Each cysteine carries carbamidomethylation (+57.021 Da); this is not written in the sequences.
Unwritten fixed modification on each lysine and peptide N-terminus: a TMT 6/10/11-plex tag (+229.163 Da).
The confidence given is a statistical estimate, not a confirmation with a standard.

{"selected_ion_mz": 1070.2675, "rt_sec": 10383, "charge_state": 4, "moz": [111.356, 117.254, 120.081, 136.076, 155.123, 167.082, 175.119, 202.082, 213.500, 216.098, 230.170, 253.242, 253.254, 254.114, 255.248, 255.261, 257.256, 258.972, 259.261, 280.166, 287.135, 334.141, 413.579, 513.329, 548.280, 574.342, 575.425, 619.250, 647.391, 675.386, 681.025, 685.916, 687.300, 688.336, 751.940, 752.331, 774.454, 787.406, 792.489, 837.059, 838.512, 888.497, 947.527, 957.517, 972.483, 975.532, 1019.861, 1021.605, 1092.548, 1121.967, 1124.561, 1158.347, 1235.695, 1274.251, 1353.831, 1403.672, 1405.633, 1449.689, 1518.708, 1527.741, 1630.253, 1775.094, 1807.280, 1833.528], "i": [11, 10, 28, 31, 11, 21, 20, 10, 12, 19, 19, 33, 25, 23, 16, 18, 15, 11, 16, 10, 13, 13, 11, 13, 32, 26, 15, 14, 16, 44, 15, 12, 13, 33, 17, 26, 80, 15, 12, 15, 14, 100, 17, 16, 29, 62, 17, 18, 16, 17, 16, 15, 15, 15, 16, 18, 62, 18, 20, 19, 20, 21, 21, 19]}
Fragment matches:
y1 +R: 175.119
y5: 548.280
y7 +GM(+15.99): 752.331
b4: 574.342
b5 +T: 675.386
b6 +V: 774.454
b7 +N: 888.497
b8 +S: 975.532
y7-CH4SO: 688.336
y8-CH4SO: 787.406
y10-CH4SO: 972.483
b8-H2O: 957.517
a5: 647.391
int SQA: 287.135
int ADF: 334.141
imm F: 120.081
imm Y: 136.076
cleaved tag: 230.170
Peptide: LSGSTVNSPSLIISQADFADEGNYICTATNAVGM(+15.99)GTSQR
How sure: 60%
Neutral mass: 4277.041 Da

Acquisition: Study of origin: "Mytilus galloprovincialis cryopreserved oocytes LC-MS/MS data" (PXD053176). organism=Mytilus galloprovincialis. Recorded for this sample: material: oocytes; multiplexed conditions: seawater control, DMSO 1.5 M, ethylene glycol 1.5 M, each cryoprotectant with flash freezing or monitored slow freezing; fraction: 5. Digestion: trypsin. The peptides were measured on LTQ Orbitrap Elite.